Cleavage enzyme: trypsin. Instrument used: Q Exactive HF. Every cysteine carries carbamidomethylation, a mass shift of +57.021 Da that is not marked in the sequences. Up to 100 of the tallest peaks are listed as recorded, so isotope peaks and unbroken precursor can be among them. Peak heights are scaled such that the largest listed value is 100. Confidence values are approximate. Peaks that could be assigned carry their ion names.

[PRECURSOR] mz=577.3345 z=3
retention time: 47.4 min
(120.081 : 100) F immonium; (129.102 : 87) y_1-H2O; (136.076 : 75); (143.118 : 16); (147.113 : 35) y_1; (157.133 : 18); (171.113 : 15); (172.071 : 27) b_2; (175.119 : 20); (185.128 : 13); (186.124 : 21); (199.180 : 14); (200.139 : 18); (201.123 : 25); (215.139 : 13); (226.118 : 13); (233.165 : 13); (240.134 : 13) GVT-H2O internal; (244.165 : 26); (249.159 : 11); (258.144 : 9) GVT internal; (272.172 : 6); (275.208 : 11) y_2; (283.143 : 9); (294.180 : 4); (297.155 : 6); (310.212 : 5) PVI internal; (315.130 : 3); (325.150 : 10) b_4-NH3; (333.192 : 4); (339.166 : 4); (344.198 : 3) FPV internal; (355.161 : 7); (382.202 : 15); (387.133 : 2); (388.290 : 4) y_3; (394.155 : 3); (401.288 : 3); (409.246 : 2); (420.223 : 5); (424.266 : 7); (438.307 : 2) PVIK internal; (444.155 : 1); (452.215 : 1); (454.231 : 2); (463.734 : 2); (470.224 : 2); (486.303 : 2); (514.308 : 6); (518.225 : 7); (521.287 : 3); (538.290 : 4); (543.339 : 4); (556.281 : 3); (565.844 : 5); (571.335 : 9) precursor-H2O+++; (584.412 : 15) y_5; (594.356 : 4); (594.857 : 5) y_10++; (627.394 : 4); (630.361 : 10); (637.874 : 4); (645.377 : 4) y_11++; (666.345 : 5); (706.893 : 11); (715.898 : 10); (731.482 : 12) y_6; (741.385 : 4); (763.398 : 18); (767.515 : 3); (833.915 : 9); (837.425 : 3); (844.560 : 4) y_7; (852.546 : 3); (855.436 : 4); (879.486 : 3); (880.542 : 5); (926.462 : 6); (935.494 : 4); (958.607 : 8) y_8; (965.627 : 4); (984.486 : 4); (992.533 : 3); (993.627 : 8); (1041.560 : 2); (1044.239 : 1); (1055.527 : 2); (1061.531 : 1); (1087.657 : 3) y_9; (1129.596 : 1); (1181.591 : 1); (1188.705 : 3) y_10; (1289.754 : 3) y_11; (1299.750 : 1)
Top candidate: GNIGVTTENIFPVIKK
Confidence: very strong
Mods: none
Mass error: +2.5 ppm
Cleavages seen: 11 of 15
Residues whose order the peaks leave open: G1-N2, I3-V5, P12-V13